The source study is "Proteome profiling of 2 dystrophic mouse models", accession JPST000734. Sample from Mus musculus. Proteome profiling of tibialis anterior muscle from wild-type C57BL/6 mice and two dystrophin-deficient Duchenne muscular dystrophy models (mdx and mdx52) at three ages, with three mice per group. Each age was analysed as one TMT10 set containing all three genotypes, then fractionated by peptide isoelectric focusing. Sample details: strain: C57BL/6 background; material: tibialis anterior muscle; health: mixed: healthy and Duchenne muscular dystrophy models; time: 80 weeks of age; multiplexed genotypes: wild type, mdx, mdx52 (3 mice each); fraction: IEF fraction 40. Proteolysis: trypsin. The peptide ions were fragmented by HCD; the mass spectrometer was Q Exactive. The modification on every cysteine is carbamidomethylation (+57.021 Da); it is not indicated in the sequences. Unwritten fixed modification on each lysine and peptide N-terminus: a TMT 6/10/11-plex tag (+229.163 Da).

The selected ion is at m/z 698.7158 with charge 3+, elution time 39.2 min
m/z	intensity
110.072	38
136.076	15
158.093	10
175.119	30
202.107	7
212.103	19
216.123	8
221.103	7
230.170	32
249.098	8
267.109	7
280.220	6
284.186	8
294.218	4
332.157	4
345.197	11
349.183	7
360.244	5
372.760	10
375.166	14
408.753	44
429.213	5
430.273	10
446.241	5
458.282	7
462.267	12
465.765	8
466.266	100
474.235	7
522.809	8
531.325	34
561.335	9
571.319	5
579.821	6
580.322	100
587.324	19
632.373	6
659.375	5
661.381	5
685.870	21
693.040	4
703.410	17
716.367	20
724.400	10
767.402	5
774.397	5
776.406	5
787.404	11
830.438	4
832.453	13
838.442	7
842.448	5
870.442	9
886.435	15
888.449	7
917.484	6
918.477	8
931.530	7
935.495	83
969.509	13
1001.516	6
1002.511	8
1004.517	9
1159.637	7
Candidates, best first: {"KGGDDLDPNYVLSSR": "99%"}
Mods: only the fixed ones | Calculated monoisotopic mass: 2093.1159 Da | Bonds covered: 11 of 14 | Protein match: Creatine kinase M-type (Ckm, P07310) | Location: 116-130 | Measured neutral mass: 2093.126 Da | Cleavage: one end was not made by the enzyme
What each peak is:
* 136.076 = Imm-Y
* 158.093 = y(1)-NH3
* 175.119 = y(1)
* 212.103 = internal-PN
* 230.170 = tag ion
* 294.218 = b(1)^2+
* 332.157 = y(3)-NH3
* 349.183 = y(3)
* 375.166 = internal-PNY
* 408.753 = b(4)^2+
* 462.267 = y(4)
* 466.266 = b(5)^2+
* 474.235 = internal-PNYV
* 522.809 = b(6)^2+
* 561.335 = y(5)
* 571.319 = b(7)-H2O^2+
* 580.322 = b(7)^2+
* 587.324 = internal-PNYVL
* 685.870 = b(9)^2+
* 693.040 = prec-NH3^3+
* 724.400 = y(6)
* 767.402 = b(10)^2+
* 838.442 = y(7)
* 917.484 = y(8)-H2O
* 918.477 = y(8)-NH3
* 931.530 = b(5)
* 935.495 = y(8)
* 1159.637 = b(7)